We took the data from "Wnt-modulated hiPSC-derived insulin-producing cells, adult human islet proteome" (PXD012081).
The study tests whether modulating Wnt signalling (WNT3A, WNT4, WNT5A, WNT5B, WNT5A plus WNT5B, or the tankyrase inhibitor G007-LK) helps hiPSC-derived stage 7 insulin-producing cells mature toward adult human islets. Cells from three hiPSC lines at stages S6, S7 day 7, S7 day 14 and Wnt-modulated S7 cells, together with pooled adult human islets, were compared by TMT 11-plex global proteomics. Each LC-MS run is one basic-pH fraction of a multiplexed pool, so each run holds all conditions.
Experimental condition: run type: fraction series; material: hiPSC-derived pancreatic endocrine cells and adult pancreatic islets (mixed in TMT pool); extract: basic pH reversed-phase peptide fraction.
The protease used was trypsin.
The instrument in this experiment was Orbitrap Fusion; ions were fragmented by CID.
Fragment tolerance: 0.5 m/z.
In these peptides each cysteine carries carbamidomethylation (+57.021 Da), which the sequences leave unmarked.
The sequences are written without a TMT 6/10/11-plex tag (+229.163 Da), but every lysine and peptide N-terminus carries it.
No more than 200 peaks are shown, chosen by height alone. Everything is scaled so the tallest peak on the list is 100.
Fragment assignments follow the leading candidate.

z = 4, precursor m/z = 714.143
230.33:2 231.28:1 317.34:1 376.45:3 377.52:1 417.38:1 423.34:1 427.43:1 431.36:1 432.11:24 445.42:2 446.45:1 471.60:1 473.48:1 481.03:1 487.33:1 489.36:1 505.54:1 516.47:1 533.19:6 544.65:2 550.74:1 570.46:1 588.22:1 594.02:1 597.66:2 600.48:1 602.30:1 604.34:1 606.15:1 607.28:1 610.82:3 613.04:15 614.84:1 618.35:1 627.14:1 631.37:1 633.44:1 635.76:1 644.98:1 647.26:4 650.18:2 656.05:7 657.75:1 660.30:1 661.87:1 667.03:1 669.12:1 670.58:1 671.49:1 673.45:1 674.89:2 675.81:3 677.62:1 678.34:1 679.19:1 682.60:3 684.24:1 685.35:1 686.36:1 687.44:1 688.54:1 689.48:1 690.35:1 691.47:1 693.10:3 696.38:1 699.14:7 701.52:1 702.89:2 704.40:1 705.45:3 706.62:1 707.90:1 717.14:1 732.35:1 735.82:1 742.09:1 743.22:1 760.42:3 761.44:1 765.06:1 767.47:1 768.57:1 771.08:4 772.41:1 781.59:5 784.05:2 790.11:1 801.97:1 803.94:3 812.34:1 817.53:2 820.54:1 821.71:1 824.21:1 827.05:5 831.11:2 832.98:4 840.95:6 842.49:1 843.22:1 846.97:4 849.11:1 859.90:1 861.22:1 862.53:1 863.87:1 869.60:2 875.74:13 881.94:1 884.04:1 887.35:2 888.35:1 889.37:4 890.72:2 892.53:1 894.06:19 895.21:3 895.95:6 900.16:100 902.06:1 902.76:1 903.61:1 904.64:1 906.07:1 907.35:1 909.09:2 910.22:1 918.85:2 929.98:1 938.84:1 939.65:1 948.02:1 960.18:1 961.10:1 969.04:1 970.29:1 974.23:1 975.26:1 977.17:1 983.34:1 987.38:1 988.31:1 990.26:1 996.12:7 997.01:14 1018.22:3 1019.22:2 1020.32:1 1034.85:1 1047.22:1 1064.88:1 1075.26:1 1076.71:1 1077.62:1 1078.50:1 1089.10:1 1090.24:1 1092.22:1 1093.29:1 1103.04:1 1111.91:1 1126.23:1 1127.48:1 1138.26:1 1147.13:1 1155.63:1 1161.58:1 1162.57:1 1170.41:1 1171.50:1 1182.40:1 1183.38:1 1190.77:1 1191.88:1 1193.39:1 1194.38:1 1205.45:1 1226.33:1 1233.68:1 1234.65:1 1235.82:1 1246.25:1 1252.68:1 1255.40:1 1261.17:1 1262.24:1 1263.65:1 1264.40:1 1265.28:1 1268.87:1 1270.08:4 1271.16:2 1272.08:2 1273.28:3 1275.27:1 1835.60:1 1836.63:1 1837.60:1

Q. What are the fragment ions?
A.
376.45  y1
377.52  y1 iso1
432.11  y3^2
613.04  y10^3
656.05  y11^3
760.42  b5
761.44  b5 iso1
771.08  y14^3
781.59  b10^2
803.94  y15^3
827.05  b16^3
831.11  b11^2
889.37  b6
895.95  b12^2
918.85  y10^2

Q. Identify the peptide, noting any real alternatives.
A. {"SQVSEEEGKEVESDKEK": 0.99}